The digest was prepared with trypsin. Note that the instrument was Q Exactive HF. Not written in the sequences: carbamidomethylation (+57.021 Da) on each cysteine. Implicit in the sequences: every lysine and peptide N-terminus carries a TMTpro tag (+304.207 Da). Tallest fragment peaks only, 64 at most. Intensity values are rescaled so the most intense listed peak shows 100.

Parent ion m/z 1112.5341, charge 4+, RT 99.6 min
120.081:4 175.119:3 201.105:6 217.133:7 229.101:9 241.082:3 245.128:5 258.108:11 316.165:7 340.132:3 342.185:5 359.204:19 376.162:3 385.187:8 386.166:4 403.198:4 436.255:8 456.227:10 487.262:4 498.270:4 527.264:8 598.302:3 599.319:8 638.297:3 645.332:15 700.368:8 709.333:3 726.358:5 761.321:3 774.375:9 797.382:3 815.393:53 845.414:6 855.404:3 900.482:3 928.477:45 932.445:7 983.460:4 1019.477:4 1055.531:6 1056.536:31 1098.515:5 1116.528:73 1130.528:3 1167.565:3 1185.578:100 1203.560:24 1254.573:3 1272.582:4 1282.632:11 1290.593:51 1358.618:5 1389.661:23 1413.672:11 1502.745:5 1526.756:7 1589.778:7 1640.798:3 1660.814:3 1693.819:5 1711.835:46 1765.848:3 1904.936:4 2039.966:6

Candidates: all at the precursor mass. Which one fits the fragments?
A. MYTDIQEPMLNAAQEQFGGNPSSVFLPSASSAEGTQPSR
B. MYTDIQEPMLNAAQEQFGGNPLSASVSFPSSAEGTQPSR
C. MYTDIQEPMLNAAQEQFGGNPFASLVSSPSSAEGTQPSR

Result: C, MYTDIQEPMLNAAQEQFGGNPFASLVSSPSSAEGTQPSR. b and y ions matched: 22 for A, 23 for B and 29 for C.

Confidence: 0.99
Fragment annotation:
* 1185.578 = b7
* 1116.528 = y11
* 815.393 = b4
* 1290.593 = y13
* 1711.835 = b12
* 928.477 = b5
* 1056.536 = b6
* 1203.560 = y12
* 1389.661 = y14
* 359.204 = y3
* 645.332 = y6
* 1282.632 = b8
* 258.108 = internal QE
* 1413.672 = b9
* 456.227 = internal PMLN
* 229.101 = internal PM
* 774.375 = y7
* 527.264 = internal PMLNA
* 436.255 = b1
* 700.368 = b3
* 599.319 = b2
* 1526.756 = b10
* 217.133 = internal PF-CO
* 1589.778 = y16
* 932.445 = y9
* 316.165 = internal PFA
* 201.105 = internal PM-CO
* 2039.966 = b15
* 845.414 = y8
* 1693.819 = b12-H2O
* 342.185 = internal PML
* 245.128 = internal PF
* 1098.515 = y11-H2O
* 1502.745 = y15
* 1904.936 = y19
* 487.262 = y4
* 1272.582 = y13-H2O
* 1019.477 = y10
* 386.166 = internal QEQ
* 120.081 = imm F
* 403.198 = internal PFAS
* 1660.814 = y17
* 376.162 = internal FGGN
* 900.482 = a5
* 175.119 = y1
* 1167.565 = b7-H2O
* 1765.848 = b13-NH3
* 797.382 = b4-H2O
* 1640.798 = b11
* 598.302 = internal PMLNAA